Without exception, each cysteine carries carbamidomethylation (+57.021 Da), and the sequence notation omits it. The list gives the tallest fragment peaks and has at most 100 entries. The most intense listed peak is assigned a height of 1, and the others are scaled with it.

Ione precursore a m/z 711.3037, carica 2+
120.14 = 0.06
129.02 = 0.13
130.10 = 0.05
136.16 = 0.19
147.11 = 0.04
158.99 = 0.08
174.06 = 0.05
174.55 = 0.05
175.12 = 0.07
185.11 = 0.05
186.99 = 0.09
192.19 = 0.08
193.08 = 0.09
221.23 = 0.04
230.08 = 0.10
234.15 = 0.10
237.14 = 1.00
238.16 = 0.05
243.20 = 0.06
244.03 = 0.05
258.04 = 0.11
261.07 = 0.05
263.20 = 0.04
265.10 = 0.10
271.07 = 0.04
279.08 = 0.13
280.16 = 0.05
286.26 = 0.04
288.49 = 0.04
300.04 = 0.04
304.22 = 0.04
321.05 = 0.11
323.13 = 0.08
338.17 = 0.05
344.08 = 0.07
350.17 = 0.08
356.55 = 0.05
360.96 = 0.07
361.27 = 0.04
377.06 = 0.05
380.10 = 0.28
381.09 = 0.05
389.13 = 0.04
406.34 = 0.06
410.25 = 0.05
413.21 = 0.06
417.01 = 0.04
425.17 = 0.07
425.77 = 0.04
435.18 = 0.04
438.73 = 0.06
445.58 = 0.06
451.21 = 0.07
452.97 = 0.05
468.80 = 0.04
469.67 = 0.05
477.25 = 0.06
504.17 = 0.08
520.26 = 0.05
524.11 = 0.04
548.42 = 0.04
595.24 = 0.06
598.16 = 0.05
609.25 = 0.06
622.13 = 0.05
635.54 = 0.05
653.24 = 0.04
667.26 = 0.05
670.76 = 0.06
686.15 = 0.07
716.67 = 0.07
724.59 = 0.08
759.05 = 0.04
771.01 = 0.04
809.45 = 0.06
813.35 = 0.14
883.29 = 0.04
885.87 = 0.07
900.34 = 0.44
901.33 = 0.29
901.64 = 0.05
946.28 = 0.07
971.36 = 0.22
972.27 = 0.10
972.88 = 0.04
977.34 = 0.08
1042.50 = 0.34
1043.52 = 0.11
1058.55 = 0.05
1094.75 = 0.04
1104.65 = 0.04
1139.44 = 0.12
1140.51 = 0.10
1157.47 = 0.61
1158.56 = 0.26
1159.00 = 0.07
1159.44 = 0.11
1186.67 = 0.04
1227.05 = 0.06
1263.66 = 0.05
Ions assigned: 175.12 y1 +R, 338.17 y2 +Y, 425.17 y3 +S, 653.24 y5 +EV, 813.35 y6 +C, 900.34 y7 +S, 971.36 y8 +A, 1042.50 y9 +A, 1157.47 y10 +D, 265.10 b2 +TY, 380.10 b3 +D, 451.21 b4 +A, 609.25 b6 +AS, 321.05 y2-NH3, 883.29 y7-NH3, 1139.44 y10-H2O, 504.17 b5-H2O, 237.14 a2, 136.16 Y immonium, 381.09 b3 isotope, 901.33 y7 isotope, 972.27 y8 isotope, 1043.52 y9 isotope, 1140.51 y10-H2O isotope, 1158.56 y10 isotope
Putative peptide: TYDAASCEVSYR [99%]
Modified residues: only the fixed ones; Precursor error: -0.0 ppm; Cleavages seen: 9 of 11; Neutral mass: 1420.593 Da; Residues whose order the peaks leave open: T1-Y2, E8-V9

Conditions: The sample was obtained from Mus musculus. Protein digestion was performed with trypsin. Fragment tolerance: 0.5 m/z.